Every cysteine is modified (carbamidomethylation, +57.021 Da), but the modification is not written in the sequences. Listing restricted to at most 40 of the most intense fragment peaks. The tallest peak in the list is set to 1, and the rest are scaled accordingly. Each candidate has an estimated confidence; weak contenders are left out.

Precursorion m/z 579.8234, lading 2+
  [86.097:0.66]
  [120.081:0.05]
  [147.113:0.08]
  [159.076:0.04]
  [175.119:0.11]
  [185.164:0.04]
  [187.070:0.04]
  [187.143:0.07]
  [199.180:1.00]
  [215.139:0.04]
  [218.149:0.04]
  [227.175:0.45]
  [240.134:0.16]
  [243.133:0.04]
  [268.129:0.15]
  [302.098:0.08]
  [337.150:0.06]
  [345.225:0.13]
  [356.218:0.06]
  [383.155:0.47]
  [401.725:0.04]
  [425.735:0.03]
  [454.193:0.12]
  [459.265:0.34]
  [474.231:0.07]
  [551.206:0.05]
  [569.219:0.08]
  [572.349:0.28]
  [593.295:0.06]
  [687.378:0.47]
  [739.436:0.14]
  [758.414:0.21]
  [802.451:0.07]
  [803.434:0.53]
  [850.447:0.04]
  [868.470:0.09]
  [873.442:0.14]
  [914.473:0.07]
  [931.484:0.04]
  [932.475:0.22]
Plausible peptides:
* LIEPLM[+15.9949]S[+27.9949]LAK [85%]
* none of these [15%]
Molecular formula: C52H91N11O16S
Precursor mass error: -3.8 ppm
Matched intensity: 49%
Fragment ions:
  [86.097:0.66] <immonium L/I>
  [120.081:0.05] <?>
  [147.113:0.08] <y1>
  [159.076:0.04] <?>
  [175.119:0.11] <?>
  [185.164:0.04] <?>
  [187.070:0.04] <?>
  [187.143:0.07] <?>
  [199.180:1.00] <a2>
  [215.139:0.04] <internal IE-28>
  [218.149:0.04] <y2>
  [227.175:0.45] <b2>
  [240.134:0.16] <?>
  [243.133:0.04] <internal IE>
  [268.129:0.15] <?>
  [302.098:0.08] <?>
  [337.150:0.06] <?>
  [345.225:0.13] <?>
  [356.218:0.06] <b3>
  [383.155:0.47] <?>
  [401.725:0.04] <?>
  [425.735:0.03] <?>
  [454.193:0.12] <?>
  [459.265:0.34] <?>
  [474.231:0.07] <?>
  [551.206:0.05] <?>
  [569.219:0.08] <?>
  [572.349:0.28] <?>
  [593.295:0.06] <y5>
  [687.378:0.47] <?>
  [739.436:0.14] <y7-64>
  [758.414:0.21] <?>
  [802.451:0.07] <?>
  [803.434:0.53] <y7>
  [850.447:0.04] <?>
  [868.470:0.09] <?>
  [873.442:0.14] <?>
  [914.473:0.07] <y8-18>
  [931.484:0.04] <?>
  [932.475:0.22] <y8>

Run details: Sample: Arabidopsis thaliana. Sample details: strain: Col-0; material: root; treatment: biotin 150 µM, 1 h; extract: streptavidin pull-down of biotinylated proteins. Enzyme used for proteolysis: trypsin. Source instrument: Q Exactive HF. Fragment peaks have been charge-reduced to 1+ wherever their charge could be determined.